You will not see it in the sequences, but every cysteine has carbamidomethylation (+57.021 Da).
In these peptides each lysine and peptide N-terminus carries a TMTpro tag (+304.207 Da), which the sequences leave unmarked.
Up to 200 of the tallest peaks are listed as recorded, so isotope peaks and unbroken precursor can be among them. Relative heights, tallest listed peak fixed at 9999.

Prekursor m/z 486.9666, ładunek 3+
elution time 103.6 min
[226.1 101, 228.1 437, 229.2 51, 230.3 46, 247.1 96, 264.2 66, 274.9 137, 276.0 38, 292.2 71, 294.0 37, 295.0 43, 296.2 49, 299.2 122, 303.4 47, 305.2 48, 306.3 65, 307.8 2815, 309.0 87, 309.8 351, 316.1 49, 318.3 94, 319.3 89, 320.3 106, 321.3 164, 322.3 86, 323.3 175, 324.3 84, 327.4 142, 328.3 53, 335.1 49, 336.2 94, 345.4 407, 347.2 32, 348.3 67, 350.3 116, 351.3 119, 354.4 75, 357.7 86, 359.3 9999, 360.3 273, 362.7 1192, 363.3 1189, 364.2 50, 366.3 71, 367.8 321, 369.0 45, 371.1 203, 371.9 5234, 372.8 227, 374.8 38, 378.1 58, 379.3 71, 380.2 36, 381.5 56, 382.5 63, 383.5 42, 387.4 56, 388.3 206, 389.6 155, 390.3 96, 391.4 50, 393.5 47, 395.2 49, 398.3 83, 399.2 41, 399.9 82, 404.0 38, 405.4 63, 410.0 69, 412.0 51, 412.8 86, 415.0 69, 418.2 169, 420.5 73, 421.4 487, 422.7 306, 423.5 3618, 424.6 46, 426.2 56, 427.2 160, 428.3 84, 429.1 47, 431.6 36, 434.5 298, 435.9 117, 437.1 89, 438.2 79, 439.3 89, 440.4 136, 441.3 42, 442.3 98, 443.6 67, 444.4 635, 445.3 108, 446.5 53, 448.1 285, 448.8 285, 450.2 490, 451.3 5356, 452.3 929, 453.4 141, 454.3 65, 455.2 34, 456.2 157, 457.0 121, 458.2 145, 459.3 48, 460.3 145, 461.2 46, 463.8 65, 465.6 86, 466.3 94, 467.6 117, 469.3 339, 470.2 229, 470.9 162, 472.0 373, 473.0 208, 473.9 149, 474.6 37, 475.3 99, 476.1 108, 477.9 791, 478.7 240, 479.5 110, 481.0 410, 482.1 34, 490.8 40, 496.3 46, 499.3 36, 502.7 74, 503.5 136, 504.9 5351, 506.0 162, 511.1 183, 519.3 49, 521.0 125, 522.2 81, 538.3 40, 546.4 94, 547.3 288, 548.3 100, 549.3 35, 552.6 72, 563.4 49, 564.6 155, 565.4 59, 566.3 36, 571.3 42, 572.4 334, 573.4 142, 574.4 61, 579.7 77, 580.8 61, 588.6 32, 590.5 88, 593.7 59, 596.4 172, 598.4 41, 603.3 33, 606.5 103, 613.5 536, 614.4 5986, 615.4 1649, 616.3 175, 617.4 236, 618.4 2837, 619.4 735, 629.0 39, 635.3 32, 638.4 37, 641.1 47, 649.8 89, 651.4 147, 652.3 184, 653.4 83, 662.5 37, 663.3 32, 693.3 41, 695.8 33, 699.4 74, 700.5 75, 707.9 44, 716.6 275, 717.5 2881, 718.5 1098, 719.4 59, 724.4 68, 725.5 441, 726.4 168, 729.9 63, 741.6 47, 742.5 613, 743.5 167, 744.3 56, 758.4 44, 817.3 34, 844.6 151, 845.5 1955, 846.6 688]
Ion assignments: {"359.3": "b4^2+", "614.4": "y2", "451.3": "y1", "504.9": "b6^2+", "371.9": "y3^2+", "423.5": "b5^2+", "717.5": "b4", "618.4": "b3", "307.8": "y2^2+", "845.5": "b5", "615.4": "y2 isotope", "718.5": "b4 isotope", "452.3": "y1 isotope", "619.4": "b3 isotope", "846.6": "b5 isotope", "742.5": "y3", "421.4": "y4^2+", "725.5": "y3-NH3", "547.3": "b2", "726.4": "y3-NH3 isotope", "743.5": "y3 isotope", "548.3": "b2 isotope"}
Leading candidate: LEAVQYK (prob. 0.99)
From protein: Cystatin-A (CSTA, P01040); Precursor neutral mass: 1457.878 Da; Order not fixed by the main ion series: L1-E2

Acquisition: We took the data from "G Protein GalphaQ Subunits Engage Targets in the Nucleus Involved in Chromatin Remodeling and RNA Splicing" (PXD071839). The sample was prepared from Homo sapiens. Recorded for this sample: strain: HEK293A; material: cells; extract: streptavidin pulldown of biotinylated proteins; multiplexed conditions: Galphaq(Q209L)-TurboID, Galphaq(wild type)-TurboID, TurboID-CaaX control. Digestion was done with trypsin. Fragmentation by CID; spectra measured on Orbitrap Fusion. Fragment tolerance: 0.5 m/z.